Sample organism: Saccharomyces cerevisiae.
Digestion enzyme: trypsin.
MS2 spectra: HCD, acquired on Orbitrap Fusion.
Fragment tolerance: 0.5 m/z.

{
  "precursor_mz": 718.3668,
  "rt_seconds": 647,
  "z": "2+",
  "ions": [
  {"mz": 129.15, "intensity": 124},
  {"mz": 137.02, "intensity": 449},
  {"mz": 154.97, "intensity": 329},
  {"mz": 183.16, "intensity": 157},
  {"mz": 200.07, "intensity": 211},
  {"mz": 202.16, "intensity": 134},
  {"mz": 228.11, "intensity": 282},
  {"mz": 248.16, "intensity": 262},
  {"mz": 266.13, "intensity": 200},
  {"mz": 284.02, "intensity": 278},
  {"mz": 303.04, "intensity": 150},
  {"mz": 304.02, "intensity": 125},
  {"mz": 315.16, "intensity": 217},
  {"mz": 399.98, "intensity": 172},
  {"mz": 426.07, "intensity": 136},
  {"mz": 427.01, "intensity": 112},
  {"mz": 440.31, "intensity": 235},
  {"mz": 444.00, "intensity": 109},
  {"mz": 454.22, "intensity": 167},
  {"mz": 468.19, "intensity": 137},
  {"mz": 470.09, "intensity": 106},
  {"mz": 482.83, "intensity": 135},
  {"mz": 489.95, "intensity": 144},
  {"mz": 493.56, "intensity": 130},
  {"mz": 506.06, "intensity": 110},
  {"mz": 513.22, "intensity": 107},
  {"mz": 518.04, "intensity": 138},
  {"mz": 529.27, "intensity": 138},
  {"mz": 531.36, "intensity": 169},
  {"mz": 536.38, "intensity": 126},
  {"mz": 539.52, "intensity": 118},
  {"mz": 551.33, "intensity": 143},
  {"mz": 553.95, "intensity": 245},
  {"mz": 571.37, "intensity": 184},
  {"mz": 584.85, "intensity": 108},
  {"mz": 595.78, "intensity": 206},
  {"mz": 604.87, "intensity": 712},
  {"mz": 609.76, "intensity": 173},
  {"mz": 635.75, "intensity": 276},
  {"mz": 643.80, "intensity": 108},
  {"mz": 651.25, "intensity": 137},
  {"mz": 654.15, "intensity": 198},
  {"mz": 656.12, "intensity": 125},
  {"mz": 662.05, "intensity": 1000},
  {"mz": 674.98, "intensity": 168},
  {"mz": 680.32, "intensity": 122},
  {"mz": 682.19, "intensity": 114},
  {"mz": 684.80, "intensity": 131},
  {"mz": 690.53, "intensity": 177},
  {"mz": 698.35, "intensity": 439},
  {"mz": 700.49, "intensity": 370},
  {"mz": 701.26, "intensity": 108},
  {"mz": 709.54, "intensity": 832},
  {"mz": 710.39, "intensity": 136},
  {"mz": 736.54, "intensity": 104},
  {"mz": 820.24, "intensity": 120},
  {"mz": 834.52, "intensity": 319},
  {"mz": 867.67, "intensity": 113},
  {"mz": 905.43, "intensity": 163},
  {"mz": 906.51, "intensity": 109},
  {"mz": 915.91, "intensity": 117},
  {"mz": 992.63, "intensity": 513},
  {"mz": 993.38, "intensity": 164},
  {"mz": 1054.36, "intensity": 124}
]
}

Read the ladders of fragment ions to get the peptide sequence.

The neutral mass is 1434.719 Da for the 2+ precursor at m/z 718.3668.

Here is the y series, read from the C-terminus and starting from water plus a proton (19.018):
y? 154.97: +135.95 = a gap that this step does not resolve
y? 284.02: +129.05 = E
y? 440.31: +156.29 = possibly R, or G + V (order not shown)
y? 698.35: +258.04 = maybe E + E
y? 834.52: +136.17 = a gap that this step does not resolve
y? 905.43: +70.91 = A
y? 992.63: +87.20 = S
Taking the last y ion from MH+ leaves 443.10 = a gap that this step does not resolve

The b series is read from the N-terminus and starts from a proton (1.007):
b2 228.11: +227.10 = possibly A + R, or K/Q + V, or L/I + N (order not shown)
b3 315.16: +87.05 = S
b5 531.36: +216.20 = possibly D + T, or E + S (order not shown)

Across the two ladders, b 315.16 to the complement of y 992.63: 128.94 = E

These singly charged ions give only part of the sequence: [227.10]SESA[136.17][258.04][156.29]E[135.95].

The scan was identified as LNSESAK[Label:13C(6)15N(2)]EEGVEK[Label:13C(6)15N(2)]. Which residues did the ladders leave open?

LN accounts for the 227.10 gap (calc. 227.127).
K[Label:13C(6)15N(2)] accounts for the 136.17 gap (calc. 136.109).
EE accounts for the 258.04 gap (calc. 258.085).
GV accounts for the 156.29 gap (calc. 156.090).
K[Label:13C(6)15N(2)] accounts for the 135.95 gap (calc. 136.109).
Whole peptide: calculated 1434.717 Da, measured 1434.719.

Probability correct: 0.99
Fragment assignments:
  154.97 y1
  284.02 y2
  440.31 y4
  698.35 y6
  834.52 y7
  905.43 y8
  992.63 y9
  604.87 y11++
  662.05 y12++
  228.11 b2
  315.16 b3
  531.36 b5
  137.02 y1-H2O
  266.13 y2-H2O
  551.33 y5-H2O
  680.32 y6-H2O
  426.07 b4-H2O
  513.22 b5-H2O
  200.07 a2
  709.54 precursor-H2O++
  906.51 y8 13C